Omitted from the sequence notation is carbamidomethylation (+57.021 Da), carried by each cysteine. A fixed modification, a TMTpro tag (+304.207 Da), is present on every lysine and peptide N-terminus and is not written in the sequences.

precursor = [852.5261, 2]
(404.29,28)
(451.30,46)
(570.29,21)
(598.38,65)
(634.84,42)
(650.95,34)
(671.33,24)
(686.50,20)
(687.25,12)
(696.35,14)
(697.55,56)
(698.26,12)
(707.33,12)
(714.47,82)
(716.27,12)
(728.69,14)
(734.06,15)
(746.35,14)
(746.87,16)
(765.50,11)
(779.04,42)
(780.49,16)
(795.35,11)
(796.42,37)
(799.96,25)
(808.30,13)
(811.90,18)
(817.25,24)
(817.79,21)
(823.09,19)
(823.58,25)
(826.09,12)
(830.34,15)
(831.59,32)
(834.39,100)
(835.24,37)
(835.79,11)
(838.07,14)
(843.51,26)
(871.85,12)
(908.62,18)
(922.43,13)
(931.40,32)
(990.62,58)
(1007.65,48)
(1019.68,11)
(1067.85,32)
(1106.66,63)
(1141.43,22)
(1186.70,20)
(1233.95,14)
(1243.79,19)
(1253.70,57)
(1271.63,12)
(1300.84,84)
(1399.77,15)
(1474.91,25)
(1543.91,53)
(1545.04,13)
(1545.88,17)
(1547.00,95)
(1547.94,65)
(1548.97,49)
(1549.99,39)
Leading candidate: VGGPVHGVVFK
Est. probability: 99%
Not ruled out: none
Modifications: only the fixed ones
Molecular formula: C68[13C]14H132N16[15N]4O18
Calculated mass: 1703.0380 Da
Share of listed intensity explained: 40%
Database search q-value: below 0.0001
Organism: Streptomyces formicae
Measured neutral mass: 1703.038 Da
Residues the ladder does not order: P4-V5, H6-G7
Peak identities: 404.29 = b1, 451.30 = y1, 598.38 = y2, 650.95 = y10^2, 686.50 = a5, 696.35 = b5-H2O, 697.55 = y3, 714.47 = b5, 796.42 = y4, 843.51 = p-H2O^2, 908.62 = b7, 990.62 = y6, 1007.65 = b8, 1106.66 = b9, 1186.70 = y8, 1243.79 = y9, 1253.70 = b10, 1300.84 = y10

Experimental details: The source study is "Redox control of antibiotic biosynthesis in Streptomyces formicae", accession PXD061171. The sample was obtained from Streptomyces formicae. The sample: material: whole-cell biomass; medium: SFM agar; time: 5 days growth. The protease here was trypsin. The spectra come from Orbitrap Eclipse, and fragmentation was by CID. Fragments were measured at unit resolution, so match them within 0.5 m/z.